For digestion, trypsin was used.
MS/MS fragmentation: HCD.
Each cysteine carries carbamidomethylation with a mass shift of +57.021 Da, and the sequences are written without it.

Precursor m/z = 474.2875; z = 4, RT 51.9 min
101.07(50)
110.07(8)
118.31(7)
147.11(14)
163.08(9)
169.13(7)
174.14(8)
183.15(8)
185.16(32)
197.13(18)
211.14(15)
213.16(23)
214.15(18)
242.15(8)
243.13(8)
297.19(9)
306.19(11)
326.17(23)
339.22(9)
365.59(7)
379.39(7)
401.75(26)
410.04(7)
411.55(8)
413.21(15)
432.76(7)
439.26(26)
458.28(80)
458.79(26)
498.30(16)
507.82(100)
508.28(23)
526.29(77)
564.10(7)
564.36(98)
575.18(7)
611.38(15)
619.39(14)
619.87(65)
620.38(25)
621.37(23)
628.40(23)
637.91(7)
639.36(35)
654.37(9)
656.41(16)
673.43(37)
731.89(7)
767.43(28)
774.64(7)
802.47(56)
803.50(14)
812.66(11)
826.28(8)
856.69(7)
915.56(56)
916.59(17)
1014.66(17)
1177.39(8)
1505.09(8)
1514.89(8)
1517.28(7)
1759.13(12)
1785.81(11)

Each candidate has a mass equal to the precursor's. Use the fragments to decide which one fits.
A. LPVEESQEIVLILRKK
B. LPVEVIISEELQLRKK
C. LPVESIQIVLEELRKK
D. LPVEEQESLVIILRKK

C = LPVESIQIVLEELRKK.

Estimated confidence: fairly high, 95%
Ions assigned: y(8)++ (507.82), y(9)++ (564.36), y(7)++ (458.28), b(5) (526.29), y(10)-NH3++ (619.87), y(6) (802.47), y(7) (915.56), immonium Q (101.07), y(5) (673.43), b(6) (639.36), int IV-CO (185.16), b(7) (767.43), y(6)++ (401.75), b(4) (439.26), int IV (213.16), y(10)++ (628.40), b(5)-H2O (508.28), int PVE (326.17), b(6)-H2O (621.37), int IQ-CO (214.15), int PV (197.13), y(5)-NH3 (656.41), b(2) (211.14), int PVES (413.21), y(1) (147.11), y(10)-H2O++ (619.39), a(2) (183.15), int LE (243.13), int IQ (242.15), int PV-CO (169.13)